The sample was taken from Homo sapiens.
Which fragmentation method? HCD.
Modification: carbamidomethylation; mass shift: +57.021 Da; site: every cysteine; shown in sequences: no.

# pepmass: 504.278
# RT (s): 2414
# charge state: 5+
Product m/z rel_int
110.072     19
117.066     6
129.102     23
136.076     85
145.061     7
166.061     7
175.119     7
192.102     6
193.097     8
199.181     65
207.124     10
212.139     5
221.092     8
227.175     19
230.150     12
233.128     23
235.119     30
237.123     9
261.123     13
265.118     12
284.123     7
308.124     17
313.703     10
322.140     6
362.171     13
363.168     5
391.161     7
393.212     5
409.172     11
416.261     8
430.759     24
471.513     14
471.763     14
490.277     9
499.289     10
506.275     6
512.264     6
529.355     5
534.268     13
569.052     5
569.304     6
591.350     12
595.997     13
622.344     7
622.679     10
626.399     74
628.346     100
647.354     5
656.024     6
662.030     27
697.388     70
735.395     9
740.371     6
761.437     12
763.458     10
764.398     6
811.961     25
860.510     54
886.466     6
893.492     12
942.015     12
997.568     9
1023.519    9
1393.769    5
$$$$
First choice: LLSGYTPYTKPDAIHPHPLLQR [0.99]
Mods: none; Molecular formula: C117H181N31O31; Theoretical neutral mass: 2516.3540 Da; Explained intensity: 85%; Taxon: Homo sapiens; Measured neutral mass: 2516.354 Da; Stretches of unproven order: G4-Y5, P11-D12, A13-I14, P18-L19, L20-Q21
Fragment matches:
110.072: H immonium
117.066: internal-SG-CO
136.076: Y immonium
145.061: internal-SG
175.119: y1+
193.097: internal-GY-CO
199.181: a2+
207.124: internal-HP-CO
212.139: internal-TK-H2O
221.092: internal-GY
227.175: b2+
230.150: internal-TK
233.128: internal-PY-CO
235.119: internal-HP
237.123: internal-YT-CO
261.123: internal-PY
265.118: internal-YT
284.123: internal-PDA
308.124: internal-SGY
313.703: y5++
322.140: internal-GYT
362.171: internal-YTP
393.212: internal-YTK
409.172: internal-SGYT
416.261: y3+
430.759: y7++
499.289: y8++
534.268: internal-PDAIH
591.350: y10++
595.997: y15+++
626.399: y5+
628.346: y16+++
662.030: y17+++
697.388: y12++
735.395: y19+++
761.437: y13++
763.458: y6+
764.398: y20+++
811.961: y14++
860.510: y7+
893.492: y15++
942.015: y16++
997.568: y8+
1393.769: y12+